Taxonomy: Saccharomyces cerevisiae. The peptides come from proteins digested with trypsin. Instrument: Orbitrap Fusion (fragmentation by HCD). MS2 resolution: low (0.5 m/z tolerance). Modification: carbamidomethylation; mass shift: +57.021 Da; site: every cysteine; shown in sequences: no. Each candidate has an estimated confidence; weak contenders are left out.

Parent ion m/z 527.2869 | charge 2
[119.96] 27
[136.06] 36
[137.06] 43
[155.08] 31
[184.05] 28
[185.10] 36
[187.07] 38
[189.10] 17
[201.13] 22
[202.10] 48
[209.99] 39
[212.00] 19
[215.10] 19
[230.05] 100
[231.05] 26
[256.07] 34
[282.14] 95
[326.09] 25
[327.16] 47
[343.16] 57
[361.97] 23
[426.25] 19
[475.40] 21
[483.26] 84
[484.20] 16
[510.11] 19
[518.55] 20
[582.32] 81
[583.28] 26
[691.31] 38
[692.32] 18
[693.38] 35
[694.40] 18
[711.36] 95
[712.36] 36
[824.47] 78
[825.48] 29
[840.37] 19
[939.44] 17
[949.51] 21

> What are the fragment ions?
y1+ (155.08), y2+ (256.07), y3+ (327.16), y4+ (426.25), y5+ (483.26), y6+ (582.32), y7+ (711.36), y8+ (824.47), y9+ (939.44), b2+ (230.05), b3+ (343.16), y1-H2O+ (137.06), b2-H2O+ (212.00), b3-NH3+ (326.09), a2+ (202.10), precursor-H2O++ (518.55), y5+ M+1 (484.20), y6+ M+1 (583.28), y7+ M+1 (712.36), y8+ M+1 (825.48)

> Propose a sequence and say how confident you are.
{"NDLEVGVATK[+8.0142]": 0.99}

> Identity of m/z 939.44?
mz=939.44; ion=y9+; description=the last 9 residues (DLEVGVATK), charge 1+

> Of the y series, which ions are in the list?
y1, y2, y3, y4, y5, y6, y7, y8 and y9.

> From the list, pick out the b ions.
b2 and b3.